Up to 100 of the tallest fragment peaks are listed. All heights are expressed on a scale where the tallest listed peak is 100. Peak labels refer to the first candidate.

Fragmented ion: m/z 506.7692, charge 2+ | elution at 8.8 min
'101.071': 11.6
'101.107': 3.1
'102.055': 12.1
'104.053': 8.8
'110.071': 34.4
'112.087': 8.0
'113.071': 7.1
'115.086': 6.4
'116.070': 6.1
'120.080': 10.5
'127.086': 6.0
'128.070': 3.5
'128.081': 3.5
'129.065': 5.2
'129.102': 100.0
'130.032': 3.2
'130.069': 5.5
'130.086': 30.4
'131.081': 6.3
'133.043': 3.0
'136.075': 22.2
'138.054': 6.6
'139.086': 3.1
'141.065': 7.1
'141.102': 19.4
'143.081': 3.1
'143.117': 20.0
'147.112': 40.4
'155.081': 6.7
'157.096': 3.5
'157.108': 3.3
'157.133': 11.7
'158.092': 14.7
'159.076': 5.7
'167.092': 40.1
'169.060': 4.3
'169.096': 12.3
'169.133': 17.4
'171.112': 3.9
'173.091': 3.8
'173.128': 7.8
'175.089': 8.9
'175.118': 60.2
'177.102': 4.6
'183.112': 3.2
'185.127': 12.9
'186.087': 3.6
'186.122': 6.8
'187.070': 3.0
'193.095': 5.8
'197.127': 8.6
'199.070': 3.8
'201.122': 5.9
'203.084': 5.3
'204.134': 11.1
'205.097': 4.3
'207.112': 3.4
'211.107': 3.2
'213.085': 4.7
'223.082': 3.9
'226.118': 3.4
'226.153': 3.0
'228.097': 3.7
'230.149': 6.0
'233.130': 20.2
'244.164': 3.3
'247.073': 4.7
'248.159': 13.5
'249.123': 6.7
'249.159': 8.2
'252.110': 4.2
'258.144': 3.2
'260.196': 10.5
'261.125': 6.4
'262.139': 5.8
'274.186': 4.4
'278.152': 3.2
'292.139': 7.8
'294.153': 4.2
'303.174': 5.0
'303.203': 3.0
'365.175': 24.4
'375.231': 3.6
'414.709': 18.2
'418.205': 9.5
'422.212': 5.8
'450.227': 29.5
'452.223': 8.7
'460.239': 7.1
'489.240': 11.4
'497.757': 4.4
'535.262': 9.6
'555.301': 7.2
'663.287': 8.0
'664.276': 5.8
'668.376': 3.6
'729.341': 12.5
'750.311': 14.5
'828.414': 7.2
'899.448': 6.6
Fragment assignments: 175.118 = y1+, 110.071 = imm H, 450.227 = y7++, 365.175 = y5++, 414.709 = y6++, 158.092 = y1-NH3+, 185.127 = b2+, 729.341 = y5+, 157.133 = a2+, 535.262 = y4+, 112.087 = imm R-NH3, 828.414 = y6+, 899.448 = y7+, 274.186 = y2+, 375.231 = y3+, 157.108 = y1-H2O+, 133.043 = imm C(cam)
Leading candidate: IAVH[+57.0215]C[+57.0215]TVR [probable]
Modifications: carbamidomethylation on H4 and carbamidomethylation on C5; Calculated monoisotopic mass: 1011.5284 Da; Error: -4.5 ppm; Cleavages seen: 7 of 7; Protein: Large ribosomal subunit protein uL5 (RPL11, P62913); Position in protein: 68-75; Taxon: Homo sapiens; Measured neutral mass: 1011.524 Da; Stretches of unproven order: none

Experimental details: Digestion protease: trypsin. Spectra were recorded on Q Exactive HF using HCD fragmentation.